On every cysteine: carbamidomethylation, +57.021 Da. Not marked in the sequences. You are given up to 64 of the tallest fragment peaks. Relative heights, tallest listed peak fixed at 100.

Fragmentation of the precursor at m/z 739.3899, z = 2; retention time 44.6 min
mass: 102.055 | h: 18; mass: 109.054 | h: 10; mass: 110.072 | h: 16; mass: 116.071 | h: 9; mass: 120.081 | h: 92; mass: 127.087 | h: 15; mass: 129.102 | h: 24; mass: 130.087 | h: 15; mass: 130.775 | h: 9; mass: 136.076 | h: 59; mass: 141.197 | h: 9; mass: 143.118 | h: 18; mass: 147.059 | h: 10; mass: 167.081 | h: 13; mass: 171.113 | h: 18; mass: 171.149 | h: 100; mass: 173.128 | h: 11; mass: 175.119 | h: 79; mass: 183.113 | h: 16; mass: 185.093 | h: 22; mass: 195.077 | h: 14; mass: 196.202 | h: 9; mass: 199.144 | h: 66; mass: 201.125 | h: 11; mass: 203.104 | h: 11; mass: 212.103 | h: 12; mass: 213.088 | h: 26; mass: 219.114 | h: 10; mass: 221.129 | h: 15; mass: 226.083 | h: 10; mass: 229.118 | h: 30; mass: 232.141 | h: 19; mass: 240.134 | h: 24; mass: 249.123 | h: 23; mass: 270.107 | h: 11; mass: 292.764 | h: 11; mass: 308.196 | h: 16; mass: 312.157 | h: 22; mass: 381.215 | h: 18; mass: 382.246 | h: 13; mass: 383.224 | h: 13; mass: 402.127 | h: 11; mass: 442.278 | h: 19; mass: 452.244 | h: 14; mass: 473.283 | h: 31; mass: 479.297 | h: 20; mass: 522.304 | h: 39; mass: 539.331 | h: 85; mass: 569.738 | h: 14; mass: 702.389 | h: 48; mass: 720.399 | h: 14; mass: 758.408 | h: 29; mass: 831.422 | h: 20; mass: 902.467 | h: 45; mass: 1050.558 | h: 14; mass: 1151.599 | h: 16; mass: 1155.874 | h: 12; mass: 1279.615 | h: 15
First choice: VVETFAEYPPLGR
P(correct): 0.99
Modified residues: none
Monoisotopic mass: 1476.7613 Da
Explained intensity: 61%
Bond coverage: 8 of 12
Precursor neutral mass: 1476.765 Da
Labelled peaks: E immonium at 102.055, F immonium at 120.081, Y immonium at 136.076, int. LG-28 at 143.118, int. LG at 171.113, a2 at 171.149, y1 at 175.119, b2 at 199.144, int. VE-28 at 201.125, int. FA at 219.114, int. TF-28 at 221.129, int. VE at 229.118, y2 at 232.141, int. TF at 249.123, int. PPL at 308.196, y4 at 442.278, y5-17 at 522.304, y5 at 539.331, y6 at 702.389, y7 at 831.422, y8 at 902.467, y11 at 1279.615

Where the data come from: Digestion of the proteins employed trypsin. Fragmentation method: HCD.